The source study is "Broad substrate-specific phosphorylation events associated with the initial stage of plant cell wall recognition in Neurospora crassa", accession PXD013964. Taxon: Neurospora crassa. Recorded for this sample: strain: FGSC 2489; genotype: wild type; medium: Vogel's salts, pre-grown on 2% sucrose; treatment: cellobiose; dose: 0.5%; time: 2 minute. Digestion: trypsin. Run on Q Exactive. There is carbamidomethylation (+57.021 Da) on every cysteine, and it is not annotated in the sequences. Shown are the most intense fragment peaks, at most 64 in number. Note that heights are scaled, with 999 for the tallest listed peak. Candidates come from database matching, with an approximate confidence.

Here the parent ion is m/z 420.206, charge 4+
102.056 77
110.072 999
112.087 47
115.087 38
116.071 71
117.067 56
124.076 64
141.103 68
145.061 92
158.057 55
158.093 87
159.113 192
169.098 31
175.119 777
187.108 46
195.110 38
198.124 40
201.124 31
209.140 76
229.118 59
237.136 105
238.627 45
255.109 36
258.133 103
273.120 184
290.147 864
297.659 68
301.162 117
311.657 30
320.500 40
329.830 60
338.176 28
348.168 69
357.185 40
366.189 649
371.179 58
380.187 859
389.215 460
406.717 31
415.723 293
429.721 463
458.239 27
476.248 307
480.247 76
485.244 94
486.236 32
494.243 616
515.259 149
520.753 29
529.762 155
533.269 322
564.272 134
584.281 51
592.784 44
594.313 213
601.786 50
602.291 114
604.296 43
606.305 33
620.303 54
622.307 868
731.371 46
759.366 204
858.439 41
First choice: GSRPSHHVEASGSVDR (prob. 0.99)
Modifications: none
Chemical formula: C67H108N26O25
Theoretical neutral mass: 1676.7979 Da
Matched intensity: 84%
Cleavages seen: 13 of 15
Source protein: 40S ribosomal protein S19 (NCU07826, Q7SBD8)
Organism: Neurospora crassa
Observed mass: 1676.795 Da
Residues whose order the peaks leave open: G1-S2, P4-S5
Fragment matches: {"immonium E": 102.06, "immonium H": 110.07, "immonium R-NH3": 112.09, "a2": 117.07, "b2": 145.06, "y1-NH3": 158.09, "internal-SV-CO": 159.11, "internal-SV-H2O": 169.10, "y1": 175.12, "internal-SV": 187.11, "y3++": 195.11, "internal-VE-CO": 201.12, "internal-HV-CO": 209.14, "internal-VE": 229.12, "internal-HV": 237.14, "y4++": 238.63, "y5-H2O++": 258.13, "y2-NH3": 273.12, "y2": 290.15, "b3": 301.16, "b6++": 311.66, "b9+++": 329.83, "b7-H2O++": 371.18, "b7++": 380.19, "y3": 389.22, "b8++": 429.72, "y4-H2O": 458.24, "y4": 476.25, "b5": 485.24, "b9++": 494.24, "y5-H2O": 515.26, "b10-H2O++": 520.75, "b10++": 529.76, "y5": 533.27, "b11-H2O++": 564.27, "b12-H2O++": 592.78, "a6": 594.31, "b12++": 601.79, "y6-H2O": 602.29, "b6-H2O": 604.30, "y6": 620.30, "b6": 622.31, "a7": 731.37, "b7": 759.37, "b8": 858.44}